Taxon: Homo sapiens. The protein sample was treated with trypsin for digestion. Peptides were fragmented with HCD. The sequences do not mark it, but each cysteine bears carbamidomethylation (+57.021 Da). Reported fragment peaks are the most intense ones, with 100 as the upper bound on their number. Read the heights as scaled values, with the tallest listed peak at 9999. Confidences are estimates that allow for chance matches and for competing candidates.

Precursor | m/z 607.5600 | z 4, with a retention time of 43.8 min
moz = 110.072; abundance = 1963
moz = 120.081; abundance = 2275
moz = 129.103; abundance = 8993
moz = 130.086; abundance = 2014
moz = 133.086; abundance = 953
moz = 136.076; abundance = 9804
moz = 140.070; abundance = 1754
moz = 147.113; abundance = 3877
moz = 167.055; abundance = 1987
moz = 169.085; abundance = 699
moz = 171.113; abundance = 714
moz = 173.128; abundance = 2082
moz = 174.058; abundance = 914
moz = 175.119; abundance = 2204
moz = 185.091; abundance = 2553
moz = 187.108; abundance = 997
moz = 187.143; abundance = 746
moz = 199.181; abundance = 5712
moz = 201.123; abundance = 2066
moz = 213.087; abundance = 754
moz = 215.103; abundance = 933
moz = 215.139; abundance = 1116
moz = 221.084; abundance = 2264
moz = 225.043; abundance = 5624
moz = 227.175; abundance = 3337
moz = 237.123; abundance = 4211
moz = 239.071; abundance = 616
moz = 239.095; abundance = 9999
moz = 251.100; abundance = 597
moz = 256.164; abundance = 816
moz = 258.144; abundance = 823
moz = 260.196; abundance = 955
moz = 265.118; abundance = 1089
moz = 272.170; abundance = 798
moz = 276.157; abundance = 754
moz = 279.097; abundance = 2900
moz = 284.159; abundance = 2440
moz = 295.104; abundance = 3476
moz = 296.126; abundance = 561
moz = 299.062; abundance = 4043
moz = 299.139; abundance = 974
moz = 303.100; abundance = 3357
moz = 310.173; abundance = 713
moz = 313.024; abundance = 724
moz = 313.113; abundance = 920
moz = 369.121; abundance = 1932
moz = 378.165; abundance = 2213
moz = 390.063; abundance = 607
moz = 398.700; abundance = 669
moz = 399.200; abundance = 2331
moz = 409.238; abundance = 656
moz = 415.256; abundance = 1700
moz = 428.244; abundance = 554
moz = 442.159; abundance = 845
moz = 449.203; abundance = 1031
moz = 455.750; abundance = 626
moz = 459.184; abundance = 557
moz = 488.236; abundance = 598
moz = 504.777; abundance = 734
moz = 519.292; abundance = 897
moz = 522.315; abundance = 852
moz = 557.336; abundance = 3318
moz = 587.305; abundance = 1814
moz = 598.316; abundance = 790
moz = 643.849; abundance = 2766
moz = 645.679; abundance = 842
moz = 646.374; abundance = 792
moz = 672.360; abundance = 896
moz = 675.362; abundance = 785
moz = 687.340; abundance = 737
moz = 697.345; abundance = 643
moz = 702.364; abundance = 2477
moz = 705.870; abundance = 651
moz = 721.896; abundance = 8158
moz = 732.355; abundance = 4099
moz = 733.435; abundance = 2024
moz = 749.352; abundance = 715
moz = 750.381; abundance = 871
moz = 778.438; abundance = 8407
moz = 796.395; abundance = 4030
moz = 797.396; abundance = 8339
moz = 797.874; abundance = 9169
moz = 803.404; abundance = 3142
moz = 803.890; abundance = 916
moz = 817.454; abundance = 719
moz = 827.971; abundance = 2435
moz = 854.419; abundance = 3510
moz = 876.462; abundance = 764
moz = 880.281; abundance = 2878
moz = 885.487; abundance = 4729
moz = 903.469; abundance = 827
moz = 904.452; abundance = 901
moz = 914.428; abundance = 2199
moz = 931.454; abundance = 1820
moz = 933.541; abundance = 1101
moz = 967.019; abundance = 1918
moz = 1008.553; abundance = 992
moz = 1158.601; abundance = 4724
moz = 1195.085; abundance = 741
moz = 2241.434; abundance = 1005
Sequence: ETTYYDVLGVKPNATQ[Deamidated]EELKK
Confidence: 0.75
Not ruled out: ETTYYDVLGVKPN[Deamidated]ATQEELKK 0.15
From protein: DnaJ homolog subfamily A member 1 (DNAJA1, P31689)
Location: 4-24
Precursor neutral mass: 2426.211 Da
Peak labels for the first candidate: 147.113: y1, 646.374: y5, 876.462: y7, 1158.601: y10, 643.849: y11 2+, 721.896: y13 2+, 778.438: y14 2+, 519.292: y14 3+, 827.971: y15 2+, 885.487: y16 2+, 967.019: y17 2+, 129.103: y1-H2O, 130.086: y1-NH3, 213.087: b2-H2O, 732.355: b13-NH3 2+, 378.165: YDV internal, 442.159: YYD internal, 136.076: imm(Y)